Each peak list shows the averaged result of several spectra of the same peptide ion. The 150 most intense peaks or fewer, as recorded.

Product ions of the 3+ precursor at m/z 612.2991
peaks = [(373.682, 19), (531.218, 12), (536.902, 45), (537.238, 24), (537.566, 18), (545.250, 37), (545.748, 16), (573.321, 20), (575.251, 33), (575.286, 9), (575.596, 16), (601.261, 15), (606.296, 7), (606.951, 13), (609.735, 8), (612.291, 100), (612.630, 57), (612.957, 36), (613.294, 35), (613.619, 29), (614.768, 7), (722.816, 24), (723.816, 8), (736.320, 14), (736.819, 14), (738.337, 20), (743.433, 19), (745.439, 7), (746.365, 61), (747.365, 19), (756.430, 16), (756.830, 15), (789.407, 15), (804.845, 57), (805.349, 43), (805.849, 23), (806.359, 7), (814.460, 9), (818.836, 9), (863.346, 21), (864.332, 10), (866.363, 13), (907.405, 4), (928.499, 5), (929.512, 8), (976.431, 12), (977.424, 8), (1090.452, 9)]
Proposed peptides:
* LIHMLHNDDPEEMLK [probable, 90%]
Mods: none; Chemical formula: C79H127N21O25S2; Share of listed intensity explained: 65%; Bonds covered: 5 of 14; Residues whose order the peaks leave open: M4-H6, N7-D9, P10-E12, M13-K15
Ion assignments: y6 746.37; y6^2+ 373.68; y9 +NDD 1090.45; y12^2+ +MLH 736.32; y13^2+ +H 804.85; y13^3+ 536.90; b9^2+ 545.25; b12^2+ +PEE 722.82; p-H2O^3+ 606.30; p^3+ 612.29; y13^3+ isotope 537.24; y13^3+ 2nd isotope 537.57; b9^2+ isotope 545.75; p^3+ isotope 612.63; p^3+ 2nd isotope 612.96; p^3+ 3rd isotope 613.29; y12^2+ isotope 736.82; y6 isotope 747.37; y13^2+ isotope 805.35; y13^2+ 2nd isotope 805.85; y13^2+ 3rd isotope 806.36

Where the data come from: The sample is from Zea mays. Acquired with CID fragmentation.